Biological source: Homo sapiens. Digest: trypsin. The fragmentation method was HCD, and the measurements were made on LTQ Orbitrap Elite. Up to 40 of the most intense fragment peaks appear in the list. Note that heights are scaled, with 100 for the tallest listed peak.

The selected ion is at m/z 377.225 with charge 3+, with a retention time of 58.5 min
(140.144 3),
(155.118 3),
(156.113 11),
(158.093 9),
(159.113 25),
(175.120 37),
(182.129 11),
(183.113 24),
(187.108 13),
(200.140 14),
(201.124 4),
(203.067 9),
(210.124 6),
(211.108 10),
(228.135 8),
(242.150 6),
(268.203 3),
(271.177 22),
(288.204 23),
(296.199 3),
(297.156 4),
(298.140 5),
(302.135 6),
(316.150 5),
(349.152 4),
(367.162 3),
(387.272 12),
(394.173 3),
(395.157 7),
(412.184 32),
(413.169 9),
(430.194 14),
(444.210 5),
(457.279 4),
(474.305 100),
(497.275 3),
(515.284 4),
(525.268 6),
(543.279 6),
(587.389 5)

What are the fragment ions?
158.093 is y1-17, 159.113 is int VS-28, 175.120 is y1, 183.113 is int IS-18, 187.108 is int VS, 200.140 is a2, 201.124 is int IS, 203.067 is int SD, 210.124 is b2-18, 211.108 is b2-17, 228.135 is b2, 271.177 is y2-17, 288.204 is y2, 297.156 is b3-18, 298.140 is b3-17, 302.135 is int VSD, 316.150 is int SDL, 387.272 is y3, 412.184 is b4-18, 413.169 is b4-17, 430.194 is b4, 457.279 is y4-17, 474.305 is y4, 515.284 is a5, 525.268 is b5-18, 543.279 is b5, 587.389 is y5

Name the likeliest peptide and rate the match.
QVSDLISVLR
Certainty: 99%